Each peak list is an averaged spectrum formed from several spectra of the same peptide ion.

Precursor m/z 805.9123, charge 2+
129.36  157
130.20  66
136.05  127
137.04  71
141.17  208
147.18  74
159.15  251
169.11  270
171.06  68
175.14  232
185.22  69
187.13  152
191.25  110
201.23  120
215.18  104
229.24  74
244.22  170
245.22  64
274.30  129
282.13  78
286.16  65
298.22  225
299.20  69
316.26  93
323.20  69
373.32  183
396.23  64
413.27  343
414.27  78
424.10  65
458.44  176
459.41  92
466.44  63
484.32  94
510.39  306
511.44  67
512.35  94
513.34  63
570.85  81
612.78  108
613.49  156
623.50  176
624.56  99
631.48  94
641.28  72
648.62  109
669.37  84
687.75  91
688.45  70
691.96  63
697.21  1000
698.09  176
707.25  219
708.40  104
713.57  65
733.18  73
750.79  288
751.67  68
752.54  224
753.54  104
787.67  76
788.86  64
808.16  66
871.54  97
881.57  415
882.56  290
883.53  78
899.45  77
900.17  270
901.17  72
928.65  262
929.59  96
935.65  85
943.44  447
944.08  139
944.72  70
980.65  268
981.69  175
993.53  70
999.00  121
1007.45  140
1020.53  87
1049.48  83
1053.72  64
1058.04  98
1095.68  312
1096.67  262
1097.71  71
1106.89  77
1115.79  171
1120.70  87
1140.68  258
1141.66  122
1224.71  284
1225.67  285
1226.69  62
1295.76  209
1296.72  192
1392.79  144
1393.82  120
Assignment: FAPAEDVEELHVVR [99%]
Modified residues: none; Calculated mass: 1609.8100 Da; Share of listed intensity explained: 40%; Bond coverage: 12 of 13; Residues whose order the peaks leave open: F1-A2
Peaks accounted for: 175.14 -> y1, 274.30 -> y2, 373.32 -> y3, 510.39 -> y4, 623.50 -> y5, 752.54 -> y6, 881.57 -> y7, 980.65 -> y8, 1095.68 -> y9, 1224.71 -> y10, 1295.76 -> y11, 648.62 -> y11²⁺, 1392.79 -> y12, 697.21 -> y12²⁺, 316.26 -> b3, 631.48 -> b6, 201.23 -> b2-H2O, 298.22 -> b3-H2O, 191.25 -> a2, 511.44 -> y4 iso1, 753.54 -> y6 iso1, 882.56 -> y7 iso1, 981.69 -> y8 iso1, 1096.67 -> y9 iso1, 1296.72 -> y11 iso1, 1393.82 -> y12 iso1

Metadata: Source species: Zea mays. Fragmentation | HCD. Expect fragment mass errors of up to 0.5 m/z.